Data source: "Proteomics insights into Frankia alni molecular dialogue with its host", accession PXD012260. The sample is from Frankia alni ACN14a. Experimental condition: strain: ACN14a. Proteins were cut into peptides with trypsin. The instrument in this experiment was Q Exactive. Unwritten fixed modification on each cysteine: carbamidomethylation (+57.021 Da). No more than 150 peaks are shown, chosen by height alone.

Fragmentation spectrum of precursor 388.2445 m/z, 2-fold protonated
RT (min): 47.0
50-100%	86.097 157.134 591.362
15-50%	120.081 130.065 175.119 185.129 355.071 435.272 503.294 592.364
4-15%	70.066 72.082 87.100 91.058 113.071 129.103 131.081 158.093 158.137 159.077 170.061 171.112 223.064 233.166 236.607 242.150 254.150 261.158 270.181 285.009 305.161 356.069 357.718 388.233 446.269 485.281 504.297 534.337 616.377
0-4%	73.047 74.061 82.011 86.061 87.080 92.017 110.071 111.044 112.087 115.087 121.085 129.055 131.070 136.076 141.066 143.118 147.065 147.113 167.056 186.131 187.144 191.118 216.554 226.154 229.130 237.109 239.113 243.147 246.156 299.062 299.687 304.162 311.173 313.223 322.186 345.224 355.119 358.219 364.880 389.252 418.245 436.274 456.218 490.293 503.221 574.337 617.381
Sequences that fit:
- ALGVLFR [0.99]
Modifications: none
Elemental formula: C37H62N10O8
Precursor error: -1.0 ppm
Share of listed intensity explained: 63%
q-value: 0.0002
Source protein: Amidinotransferase (FRAAL4324, Q0RHQ8)
Protein positions: 89-95
Measured neutral mass: 774.474 Da
Residues the ladder does not order: A1-L2
Explained peaks:
mz,ion
72.08,V immonium
86.10,L/I immonium
87.10,L/I immonium M+1
112.09,R-NH3 immonium
120.08,F immonium
121.09,F immonium M+1
143.12,internal LG-CO
157.13,a2+
158.09,y1-NH3+
158.14,a2+ M+1
171.11,internal LG
175.12,y1+
185.13,b2+
186.13,b2+ M+1
233.17,internal LF-CO
242.15,b3+
261.16,internal LF
270.18,internal LGV
305.16,y2-NH3+
322.19,y2+
418.25,y3-NH3+
435.27,y3+
436.27,y3+ M+1
534.34,y4+
574.34,y5-NH3+
591.36,y5+
592.36,y5+ M+1